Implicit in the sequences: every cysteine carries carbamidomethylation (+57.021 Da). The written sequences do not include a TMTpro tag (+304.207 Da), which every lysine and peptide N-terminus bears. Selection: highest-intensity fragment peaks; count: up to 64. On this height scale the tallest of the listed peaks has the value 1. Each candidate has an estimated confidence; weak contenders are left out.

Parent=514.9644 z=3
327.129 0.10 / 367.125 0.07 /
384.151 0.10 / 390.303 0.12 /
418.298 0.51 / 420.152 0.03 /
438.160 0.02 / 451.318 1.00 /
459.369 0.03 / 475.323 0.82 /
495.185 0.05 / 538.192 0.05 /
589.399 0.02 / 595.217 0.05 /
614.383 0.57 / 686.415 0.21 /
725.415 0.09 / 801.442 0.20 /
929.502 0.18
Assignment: LGPNDQYK [99%]
Chemical formula: C57[13C]14H113N13[15N]4O20
Matched intensity: 93%
Bonds covered: 6 of 7
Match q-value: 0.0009
Taxon: Homo sapiens
Observed mass: 1541.871 Da
Annotation:
327.129 0.10 "PND internal" / 367.125 0.07 "?" /
384.151 0.10 "GPND internal" / 390.303 0.12 "a1" /
418.298 0.51 "b1" / 420.152 0.03 "?" /
438.160 0.02 "?" / 451.318 1.00 "y1" /
459.369 0.03 "?" / 475.323 0.82 "b2" /
495.185 0.05 "?" / 538.192 0.05 "?" /
589.399 0.02 "?" / 595.217 0.05 "?" /
614.383 0.57 "y2" / 686.415 0.21 "b4" /
725.415 0.09 "y3-NH3" / 801.442 0.20 "b5" /
929.502 0.18 "b6"

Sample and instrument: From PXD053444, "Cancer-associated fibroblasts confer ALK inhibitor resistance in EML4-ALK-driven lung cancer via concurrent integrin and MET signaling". The biological source of the sample is Homo sapiens. Urea lysis, reduction/alkylation, Lys-C digestion, TMTpro 16-plex labelling, pooling, high-pH reversed-phase fractionation into 24 concatenated fractions; nanoLC C18 120-min gradient, Q Exactive HF-X, top-20 DDA.